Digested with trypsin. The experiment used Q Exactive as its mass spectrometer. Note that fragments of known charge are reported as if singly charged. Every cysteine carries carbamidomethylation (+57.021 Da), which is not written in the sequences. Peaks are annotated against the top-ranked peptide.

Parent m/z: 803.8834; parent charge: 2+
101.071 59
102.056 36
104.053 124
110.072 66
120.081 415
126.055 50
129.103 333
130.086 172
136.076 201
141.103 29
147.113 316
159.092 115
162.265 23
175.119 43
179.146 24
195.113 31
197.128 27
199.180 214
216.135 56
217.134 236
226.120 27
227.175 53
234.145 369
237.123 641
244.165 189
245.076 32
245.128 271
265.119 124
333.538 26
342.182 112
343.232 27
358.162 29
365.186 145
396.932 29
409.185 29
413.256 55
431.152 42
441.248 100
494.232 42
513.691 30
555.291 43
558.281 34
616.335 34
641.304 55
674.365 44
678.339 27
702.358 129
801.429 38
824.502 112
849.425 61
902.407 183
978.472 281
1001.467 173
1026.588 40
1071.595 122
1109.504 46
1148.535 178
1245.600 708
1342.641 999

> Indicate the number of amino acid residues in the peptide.
13 residues.

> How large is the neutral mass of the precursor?
1605.752 Da, calculated as (m/z − 1.00728) × 2.

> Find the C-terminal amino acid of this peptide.
Lysine, i.e. K.

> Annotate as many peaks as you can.
102.06 = immonium E, 104.05 = immonium M, 120.08 = immonium F, 129.10 = y1-H2O, 130.09 = y1-NH3, 136.08 = immonium Y, 147.11 = y1, 195.11 = internal-PP, 216.14 = y2-H2O, 217.13 = internal-PF-CO, 234.15 = y2, 237.12 = a2, 245.13 = internal-PF, 265.12 = b2, 342.18 = internal-PPF, 365.19 = y3, 409.19 = internal-NFF, 441.25 = internal-PPFV, 494.23 = y4, 555.29 = internal-PPFVN, 641.30 = y5, 702.36 = internal-PPFVNF, 902.41 = y7, 1001.47 = y8, 1148.54 = y9, 1245.60 = y10, 1342.64 = y11

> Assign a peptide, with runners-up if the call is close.
1. TYPPFVNFFEMSK [99%]